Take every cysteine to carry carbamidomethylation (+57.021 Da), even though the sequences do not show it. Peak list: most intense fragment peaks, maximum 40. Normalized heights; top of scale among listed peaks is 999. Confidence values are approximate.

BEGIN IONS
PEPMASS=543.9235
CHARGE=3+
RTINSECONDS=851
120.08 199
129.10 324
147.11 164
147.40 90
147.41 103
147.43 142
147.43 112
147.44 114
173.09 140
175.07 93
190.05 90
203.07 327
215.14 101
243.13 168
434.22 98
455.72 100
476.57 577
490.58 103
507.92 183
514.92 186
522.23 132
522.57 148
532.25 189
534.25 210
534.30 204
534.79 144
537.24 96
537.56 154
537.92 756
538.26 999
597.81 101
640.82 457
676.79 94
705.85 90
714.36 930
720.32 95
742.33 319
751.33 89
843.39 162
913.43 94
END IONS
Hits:
1. SDFSKHQQTHTGEK	90%
Formula: C68H104N22O25
Bonds covered: 5 of 13
Ions assigned:
120.08  imm(F)
129.10  y_1-H2O
147.11  y_1
175.07  a_2
203.07  b_2
434.22  y_4
455.72  y_8-H2O²⁺
476.57  y_12³⁺
514.92  y_13³⁺
537.92  precursor-H2O³⁺
538.26  precursor-H2O³⁺+i
640.82  y_11²⁺
714.36  y_12²⁺
742.33  b_13²⁺

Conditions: Sample conditions: run type: standard. Method used for fragmentation: HCD. Origin: chemical peptide synthesis.